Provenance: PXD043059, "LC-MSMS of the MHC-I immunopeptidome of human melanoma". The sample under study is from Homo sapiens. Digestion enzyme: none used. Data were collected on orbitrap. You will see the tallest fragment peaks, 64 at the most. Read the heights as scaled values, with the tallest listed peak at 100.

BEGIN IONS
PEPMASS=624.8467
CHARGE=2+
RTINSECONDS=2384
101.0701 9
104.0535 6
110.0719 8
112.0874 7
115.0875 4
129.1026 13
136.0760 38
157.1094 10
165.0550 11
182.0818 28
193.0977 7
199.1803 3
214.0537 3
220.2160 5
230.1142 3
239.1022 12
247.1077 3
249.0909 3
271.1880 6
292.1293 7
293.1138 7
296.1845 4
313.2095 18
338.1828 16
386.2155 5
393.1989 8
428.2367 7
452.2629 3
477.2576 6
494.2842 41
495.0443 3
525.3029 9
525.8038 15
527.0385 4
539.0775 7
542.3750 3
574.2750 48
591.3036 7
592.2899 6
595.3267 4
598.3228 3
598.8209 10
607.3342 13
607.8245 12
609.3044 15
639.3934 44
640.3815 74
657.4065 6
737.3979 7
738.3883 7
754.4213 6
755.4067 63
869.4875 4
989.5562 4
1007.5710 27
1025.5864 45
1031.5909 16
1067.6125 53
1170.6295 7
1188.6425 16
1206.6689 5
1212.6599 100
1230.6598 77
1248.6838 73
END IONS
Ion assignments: immonium R-NH3 112.09, immonium Y 136.08, y1 182.08, y2 338.18, internal-DRR 428.24, y3-NH3 477.26, y3 494.28, b9-H2O++ 525.30, y4-H2O 591.30, y4-NH3 592.29, b6 640.38, b7-H2O 737.40, b7 755.41, b9 1067.61, prec 1248.68
First choice: RLALADDRRY
Confidence: probable, 90%
Could also be: none close
Elemental formula: C53H89N19O16
Theoretical neutral mass: 1247.6735 Da
Matched intensity: 40%
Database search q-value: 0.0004
Precursor neutral mass: 1247.679 Da
Stretches of unproven order: R1-D6